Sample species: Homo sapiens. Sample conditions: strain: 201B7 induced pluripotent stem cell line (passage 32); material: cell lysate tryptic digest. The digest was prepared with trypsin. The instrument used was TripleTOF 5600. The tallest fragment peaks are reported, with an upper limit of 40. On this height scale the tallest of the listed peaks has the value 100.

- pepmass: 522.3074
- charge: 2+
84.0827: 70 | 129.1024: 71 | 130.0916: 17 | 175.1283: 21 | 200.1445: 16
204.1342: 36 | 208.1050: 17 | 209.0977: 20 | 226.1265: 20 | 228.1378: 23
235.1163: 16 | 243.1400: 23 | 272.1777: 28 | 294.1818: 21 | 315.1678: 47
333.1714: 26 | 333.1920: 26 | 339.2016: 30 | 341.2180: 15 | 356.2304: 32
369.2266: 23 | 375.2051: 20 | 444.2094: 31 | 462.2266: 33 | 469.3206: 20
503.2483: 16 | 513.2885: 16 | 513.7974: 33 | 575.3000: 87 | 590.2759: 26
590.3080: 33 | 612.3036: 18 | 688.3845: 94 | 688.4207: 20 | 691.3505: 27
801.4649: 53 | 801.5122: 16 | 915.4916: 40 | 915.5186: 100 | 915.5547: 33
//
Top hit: KNIILEEGK
ID confidence: firm, 99%
Monoisotopic mass: 1042.6023 Da; Mass error: -1.9 ppm; Share of listed intensity explained: 54%; Bonds covered: 7 of 8; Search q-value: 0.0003; Protein: Cofilin-1 (CFL1, P23528); Protein positions: 45-53; Observed mass: 1042.600 Da; Order taken from the database: G8-K9
Interpreted peaks: y8+ (915.5186), y6+ (688.3845), y5+ (575.3000), y1-H2O+ (129.1024), y7+ (801.4649), y3-H2O+ (315.1678), y2+ (204.1342), prec-NH3++ (513.7974), y4+ (462.2266), b3+ (356.2304), y4-H2O+ (444.2094), b3-NH3+ (339.2016), y3+ (333.1714), b4+ (469.3206), internal NII (341.2180)